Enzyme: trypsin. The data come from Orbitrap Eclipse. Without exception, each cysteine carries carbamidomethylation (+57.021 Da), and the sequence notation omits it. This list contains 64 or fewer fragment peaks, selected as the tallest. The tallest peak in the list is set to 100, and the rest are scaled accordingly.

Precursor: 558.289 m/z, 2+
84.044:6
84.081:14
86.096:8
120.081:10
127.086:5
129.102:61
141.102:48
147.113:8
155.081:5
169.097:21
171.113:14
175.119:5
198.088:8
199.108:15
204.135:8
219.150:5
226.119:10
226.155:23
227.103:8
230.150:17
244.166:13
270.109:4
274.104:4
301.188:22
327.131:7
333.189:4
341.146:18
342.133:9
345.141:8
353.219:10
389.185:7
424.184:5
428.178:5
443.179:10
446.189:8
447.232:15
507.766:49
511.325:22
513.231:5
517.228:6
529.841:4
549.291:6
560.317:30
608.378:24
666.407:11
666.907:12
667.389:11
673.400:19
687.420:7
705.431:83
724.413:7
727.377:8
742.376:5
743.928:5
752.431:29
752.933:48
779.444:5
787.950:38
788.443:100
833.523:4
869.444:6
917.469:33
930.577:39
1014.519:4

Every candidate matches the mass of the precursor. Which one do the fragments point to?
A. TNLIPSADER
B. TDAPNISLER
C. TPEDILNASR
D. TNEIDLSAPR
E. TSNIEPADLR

C
Count the b and y ions that match: 3 for A, 3 for B, 10 for C, 4 for D and 3 for E.

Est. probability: 0.99
Fragment assignments:
immonium E-H2O 84.044
immonium L/I 86.096
a2 171.113
y1 175.119
b2 199.108
y3 333.189
b4 443.179
y4 447.232
y9^2 507.766
y5 560.317
y6 673.400
y8 917.469
y9 1014.519